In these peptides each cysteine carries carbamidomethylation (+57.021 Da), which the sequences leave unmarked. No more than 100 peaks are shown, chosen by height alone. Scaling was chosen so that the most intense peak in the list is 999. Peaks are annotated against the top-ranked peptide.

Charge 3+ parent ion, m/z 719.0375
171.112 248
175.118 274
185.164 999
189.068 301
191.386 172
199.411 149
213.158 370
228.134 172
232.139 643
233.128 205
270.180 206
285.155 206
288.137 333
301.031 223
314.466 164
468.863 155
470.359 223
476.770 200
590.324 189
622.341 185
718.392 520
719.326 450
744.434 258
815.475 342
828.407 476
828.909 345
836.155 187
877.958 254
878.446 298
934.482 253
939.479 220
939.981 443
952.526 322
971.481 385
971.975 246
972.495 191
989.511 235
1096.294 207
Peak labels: 175.118 y_1 | 232.139 y_2 | 828.407 y_15++ | 934.482 y_17++ | 189.068 b_2 | 288.137 b_3 | 828.909 y_15++ iso1
Match: GMVLVAFEEGKRPEPAPDGR (prob. 0.90)
PTMs: none
Calculated monoisotopic mass: 2154.0892 Da
Mass error: +0.7 ppm
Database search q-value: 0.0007
Source protein: protein-glutamate O-methyltransferase (NITMOv2_3903, A0A0K2GH53)
Taxon: Nitrospira moscoviensis
Precursor neutral mass: 2154.091 Da

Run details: The sample material stems from Nitrospira moscoviensis. The proteins had been digested by trypsin. Note that the instrument was Q Exactive.